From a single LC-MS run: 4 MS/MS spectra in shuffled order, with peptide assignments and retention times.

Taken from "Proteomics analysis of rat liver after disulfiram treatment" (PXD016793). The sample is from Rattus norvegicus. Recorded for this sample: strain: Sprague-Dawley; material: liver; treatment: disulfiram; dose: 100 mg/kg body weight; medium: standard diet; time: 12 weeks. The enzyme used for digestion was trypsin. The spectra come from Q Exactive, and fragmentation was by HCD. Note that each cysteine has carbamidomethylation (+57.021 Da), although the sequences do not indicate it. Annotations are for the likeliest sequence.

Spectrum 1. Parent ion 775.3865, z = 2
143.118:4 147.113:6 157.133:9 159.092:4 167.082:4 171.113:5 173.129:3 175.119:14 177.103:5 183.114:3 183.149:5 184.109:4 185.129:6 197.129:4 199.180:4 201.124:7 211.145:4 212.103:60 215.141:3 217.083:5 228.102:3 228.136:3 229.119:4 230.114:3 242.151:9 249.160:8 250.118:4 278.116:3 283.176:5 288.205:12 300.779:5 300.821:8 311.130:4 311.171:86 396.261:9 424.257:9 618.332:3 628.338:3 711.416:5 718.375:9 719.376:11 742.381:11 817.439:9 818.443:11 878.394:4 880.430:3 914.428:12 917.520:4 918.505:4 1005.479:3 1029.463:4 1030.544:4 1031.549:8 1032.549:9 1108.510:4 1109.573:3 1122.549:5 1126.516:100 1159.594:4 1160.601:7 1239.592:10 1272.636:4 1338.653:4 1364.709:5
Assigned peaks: y1 +R (175.12) | y6 (742.38) | y8 +GD (914.43) | y9 +D (1029.46) | y10 +P (1126.52) | y11 +I (1239.59) | y12 +V (1338.65) | b2 +PN (212.10) | b3 +V (311.17) | b4 +I (424.26) | y10-H2O (1108.51) | b6-H2O (618.33) | a2 (184.11) | a3 (283.18) | a4 (396.26) | int IP-CO (183.15) | int IP (211.15)
Shortlist:
1) PNVIPDGDFSSFVR (0.99)
Eluted at 118.6 min

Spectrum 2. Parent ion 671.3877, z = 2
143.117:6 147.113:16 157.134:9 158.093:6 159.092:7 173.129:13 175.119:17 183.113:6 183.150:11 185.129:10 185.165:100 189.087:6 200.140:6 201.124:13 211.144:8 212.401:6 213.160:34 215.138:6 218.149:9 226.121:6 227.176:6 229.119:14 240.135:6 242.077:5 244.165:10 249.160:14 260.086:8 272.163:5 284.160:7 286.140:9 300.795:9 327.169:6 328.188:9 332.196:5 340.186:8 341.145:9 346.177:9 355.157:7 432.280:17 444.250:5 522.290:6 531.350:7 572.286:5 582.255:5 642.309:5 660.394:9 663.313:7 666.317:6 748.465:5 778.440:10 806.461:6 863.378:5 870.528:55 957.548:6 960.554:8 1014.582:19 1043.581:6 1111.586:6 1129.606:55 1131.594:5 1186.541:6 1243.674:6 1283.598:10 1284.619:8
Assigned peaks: y1 +K (147.11) | y2 +A (218.15) | y4 +TL (432.28) | y5 +V (531.35) | y6 +E (660.39) | y8 +PI (870.53) | y10 +GS (1014.58) | y11 +D (1129.61) | b2 +VL (213.16) | b3 +D (328.19) | y2-H2O (200.14) | y2-NH3 (201.12) | a2 (185.17) | int LA-CO (157.13) | int PI-CO (183.15) | int LA (185.13) | int PI (211.14) | int TL (215.14) | int LD (229.12) | int DGS-H2O (242.08) | int DGS (260.09) | int LDG (286.14) | int PIE (340.19)
Shortlist:
1) VLDGSPIEVTLAK (0.99)
Eluted at 103.8 min

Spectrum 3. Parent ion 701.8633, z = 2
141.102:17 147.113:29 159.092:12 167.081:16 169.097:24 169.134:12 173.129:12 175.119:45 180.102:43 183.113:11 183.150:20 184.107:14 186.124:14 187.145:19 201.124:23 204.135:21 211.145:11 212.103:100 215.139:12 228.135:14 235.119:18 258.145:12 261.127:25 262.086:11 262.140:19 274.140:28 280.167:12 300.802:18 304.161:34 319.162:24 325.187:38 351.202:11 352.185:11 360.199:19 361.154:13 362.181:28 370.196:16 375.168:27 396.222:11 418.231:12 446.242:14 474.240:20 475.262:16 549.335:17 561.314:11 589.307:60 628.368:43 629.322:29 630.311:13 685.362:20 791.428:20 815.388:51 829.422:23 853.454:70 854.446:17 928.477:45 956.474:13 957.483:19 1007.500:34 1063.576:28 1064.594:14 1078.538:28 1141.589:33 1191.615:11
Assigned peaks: y1 +K (147.11) | y2 +G (204.14) | y3 +D (319.16) | y4 +V (418.23) | y6 +PL (628.37) | y7 +Y (791.43) | y9 +SE (1007.50) | y10 +A (1078.54) | y11 +L (1191.62) | b2 +PN (212.10) | b3 +L (325.19) | b4 +A (396.22) | y2-H2O (186.12) | a2 (184.11)
Shortlist:
1) PNLASEYPLVDGK (0.99)
Eluted at 89.7 min

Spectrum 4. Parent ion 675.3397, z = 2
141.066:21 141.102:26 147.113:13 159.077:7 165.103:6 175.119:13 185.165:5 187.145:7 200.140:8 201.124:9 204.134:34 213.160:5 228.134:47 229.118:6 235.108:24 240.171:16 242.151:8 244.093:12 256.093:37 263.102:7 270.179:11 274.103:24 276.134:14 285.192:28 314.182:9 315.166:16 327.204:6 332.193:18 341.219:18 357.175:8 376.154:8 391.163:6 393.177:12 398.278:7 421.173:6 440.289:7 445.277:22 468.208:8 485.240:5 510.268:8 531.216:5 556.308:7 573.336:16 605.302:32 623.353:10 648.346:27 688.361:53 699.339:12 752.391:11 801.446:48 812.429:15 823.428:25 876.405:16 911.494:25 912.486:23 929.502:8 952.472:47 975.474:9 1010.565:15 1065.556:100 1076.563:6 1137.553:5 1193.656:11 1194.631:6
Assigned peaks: y1 +K (147.11) | y2 +G (204.13) | y3 +Q (332.19) | y4 +L (445.28) | y5 +Q (573.34) | y6 +N[Deamidated] (688.36) | y7 +L (801.45) | y8 +Q (929.50) | b2 +GT (159.08) | b3 +D (274.10) | b4 +F (421.17) | y3-H2O (314.18) | y3-NH3 (315.17) | y5-NH3 (556.31) | y8-NH3 (912.49) | b2-H2O (141.07) | b3-H2O (256.09) | b5-H2O (531.22) | a4 (393.18) | int QLN[Deamidated] (357.18) | int DFQ (391.16)
Shortlist:
1) GTDFQLN[Deamidated]QLQGK (0.98)
Eluted at 78.3 min